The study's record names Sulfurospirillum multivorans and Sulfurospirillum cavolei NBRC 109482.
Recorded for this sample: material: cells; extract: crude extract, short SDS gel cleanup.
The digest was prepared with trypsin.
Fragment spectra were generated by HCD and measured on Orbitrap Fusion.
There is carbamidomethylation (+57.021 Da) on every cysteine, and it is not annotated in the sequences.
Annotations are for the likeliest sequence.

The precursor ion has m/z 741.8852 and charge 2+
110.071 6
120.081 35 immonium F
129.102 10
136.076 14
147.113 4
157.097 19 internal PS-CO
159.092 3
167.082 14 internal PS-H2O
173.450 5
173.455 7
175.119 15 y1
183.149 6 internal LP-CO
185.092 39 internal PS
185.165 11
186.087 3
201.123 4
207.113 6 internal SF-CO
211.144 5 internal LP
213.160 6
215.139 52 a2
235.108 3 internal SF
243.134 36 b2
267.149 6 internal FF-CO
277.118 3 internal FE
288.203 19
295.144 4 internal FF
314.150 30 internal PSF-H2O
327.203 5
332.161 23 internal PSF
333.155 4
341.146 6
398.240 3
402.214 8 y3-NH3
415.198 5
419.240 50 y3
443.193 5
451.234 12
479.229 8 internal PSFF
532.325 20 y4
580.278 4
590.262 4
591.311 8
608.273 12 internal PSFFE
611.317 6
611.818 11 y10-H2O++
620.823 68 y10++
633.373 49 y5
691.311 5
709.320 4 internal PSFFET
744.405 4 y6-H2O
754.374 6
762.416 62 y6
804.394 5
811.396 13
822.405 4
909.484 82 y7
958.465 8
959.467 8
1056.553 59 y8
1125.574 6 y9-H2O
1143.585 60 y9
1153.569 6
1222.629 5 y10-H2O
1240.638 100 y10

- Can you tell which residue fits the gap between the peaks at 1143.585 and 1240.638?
  That is a gap of 97.053, so it matches proline (P) (residue mass 97.053).

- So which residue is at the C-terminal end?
  Residue: arginine (R).

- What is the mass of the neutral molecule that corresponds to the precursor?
  1481.756 Da, the result of (m/z minus 1.00728) times 2.

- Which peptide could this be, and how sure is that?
  IEPSFFETLPFR
Assignment confidence: 99%
Alternative assignments: none

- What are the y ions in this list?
  y1, y3, y4, y5, y6, y7, y8, y9 and y10.

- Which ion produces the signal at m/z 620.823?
  The peak at m/z 620.823 is assigned to y10++, which represents the last 10 residues (PSFFETLPFR), charge 2+.

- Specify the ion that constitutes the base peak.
  The annotation at m/z 1240.638 is y10, which stands for the last 10 residues (PSFFETLPFR), charge 1+.